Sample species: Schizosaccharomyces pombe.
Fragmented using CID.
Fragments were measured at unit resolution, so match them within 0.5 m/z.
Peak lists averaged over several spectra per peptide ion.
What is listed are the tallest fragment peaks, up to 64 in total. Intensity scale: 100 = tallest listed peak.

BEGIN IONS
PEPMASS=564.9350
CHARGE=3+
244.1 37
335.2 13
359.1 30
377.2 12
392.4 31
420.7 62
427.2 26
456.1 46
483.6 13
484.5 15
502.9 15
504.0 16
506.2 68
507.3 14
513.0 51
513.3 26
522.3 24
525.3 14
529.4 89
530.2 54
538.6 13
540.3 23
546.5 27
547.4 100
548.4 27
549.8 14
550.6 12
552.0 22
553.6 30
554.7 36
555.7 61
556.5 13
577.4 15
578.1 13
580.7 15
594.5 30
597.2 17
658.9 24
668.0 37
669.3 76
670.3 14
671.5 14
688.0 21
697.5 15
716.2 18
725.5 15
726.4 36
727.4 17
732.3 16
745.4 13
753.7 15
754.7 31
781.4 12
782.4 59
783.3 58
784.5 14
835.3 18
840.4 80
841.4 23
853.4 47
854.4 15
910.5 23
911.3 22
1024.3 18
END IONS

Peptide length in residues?
16 amino acid residues.

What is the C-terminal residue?
It is lysine (K).

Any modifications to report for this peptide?
None.

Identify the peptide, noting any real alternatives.
1. AGFTYELAGGGYFDPK 99%

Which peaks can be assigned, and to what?
y2+ 244.1; y3+ 359.1; y4+ 506.2; y6+ 726.4; y7++ 392.4; y8+ 840.4; y8++ 420.7; y11++ 577.4; b4+ 377.2; b5+ 540.3; b7+ 782.4; b8+ 853.4; b8++ 427.2; b9+ 910.5; b10++ 484.5; b12++ 594.5; b13++ 668.0; b14++ 725.5; y5++ or b6++ 335.2; y9++ or b9++ 456.1; y10++ or b11++ 513.0; y12++ or b13-H2O++ 658.9; y5+ or b6+ 669.3; y4+ 13C 507.3; y6+ 13C 727.4; y8+ 13C 841.4; b8+ 13C 854.4